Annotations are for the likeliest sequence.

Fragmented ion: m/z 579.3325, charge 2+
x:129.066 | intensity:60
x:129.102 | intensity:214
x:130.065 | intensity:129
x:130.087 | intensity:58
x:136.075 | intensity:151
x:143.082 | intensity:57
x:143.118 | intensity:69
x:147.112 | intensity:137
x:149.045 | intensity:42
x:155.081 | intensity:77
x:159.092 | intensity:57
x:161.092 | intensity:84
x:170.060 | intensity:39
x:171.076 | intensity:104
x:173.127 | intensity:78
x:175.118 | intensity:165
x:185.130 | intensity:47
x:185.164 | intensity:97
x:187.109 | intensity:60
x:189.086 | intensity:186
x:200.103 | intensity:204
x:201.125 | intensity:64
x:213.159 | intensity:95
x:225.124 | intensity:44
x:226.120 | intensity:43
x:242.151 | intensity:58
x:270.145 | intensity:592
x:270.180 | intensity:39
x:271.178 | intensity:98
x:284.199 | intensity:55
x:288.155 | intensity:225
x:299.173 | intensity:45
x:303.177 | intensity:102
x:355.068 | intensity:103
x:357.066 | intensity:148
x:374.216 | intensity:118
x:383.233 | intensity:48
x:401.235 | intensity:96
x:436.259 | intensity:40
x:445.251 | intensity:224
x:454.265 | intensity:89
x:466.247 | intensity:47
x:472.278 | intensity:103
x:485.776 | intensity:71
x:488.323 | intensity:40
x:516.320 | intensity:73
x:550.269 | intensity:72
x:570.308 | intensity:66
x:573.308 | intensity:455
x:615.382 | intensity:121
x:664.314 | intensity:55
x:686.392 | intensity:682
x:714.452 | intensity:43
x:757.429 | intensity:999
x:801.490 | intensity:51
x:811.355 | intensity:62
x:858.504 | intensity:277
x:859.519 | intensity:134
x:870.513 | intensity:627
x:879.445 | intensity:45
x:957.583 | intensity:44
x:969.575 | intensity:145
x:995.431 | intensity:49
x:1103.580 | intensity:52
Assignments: y8 = 757.429, y7 = 686.392, y9 = 870.513, b3-H2O = 270.145, y6 = 573.308, b3 = 288.155, y5 = 445.251, int QA = 200.103, b2 = 189.086, y1 = 175.118, y10 = 969.575, y4 = 374.216, b2-H2O = 171.076, b5 = 472.278, y3 = 303.177, int VL-CO = 185.164, b4 = 401.235, int VL = 213.159, b5-H2O = 454.265, a2 = 161.092, int TV-CO = 173.127, int TV = 201.125, int AG = 129.066, int LQ = 242.151, int AA = 143.082, int LA = 185.130
Likeliest peptide: STVLALQAAGAR (near certain, 99%)
Monoisotopic mass: 1156.6564 Da
Precursor mass error: -5.2 ppm
Backbone bonds with an ion: 9 of 11
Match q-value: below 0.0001
Measured neutral mass: 1156.650 Da
Residues whose order the peaks leave open: S1-T2, G10-A11

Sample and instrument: The sample was prepared from Cricetulus griseus. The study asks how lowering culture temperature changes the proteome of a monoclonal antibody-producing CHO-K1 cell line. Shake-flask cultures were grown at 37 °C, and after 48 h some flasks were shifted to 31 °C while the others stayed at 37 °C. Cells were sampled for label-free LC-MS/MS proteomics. Conditions of this sample: strain: CHO-K1 (monoclonal antibody producing); material: cells; medium: SFM-II; treatment: temperature shift to 31 °C. The sample was digested using trypsin. Acquisition: HCD on Orbitrap Eclipse.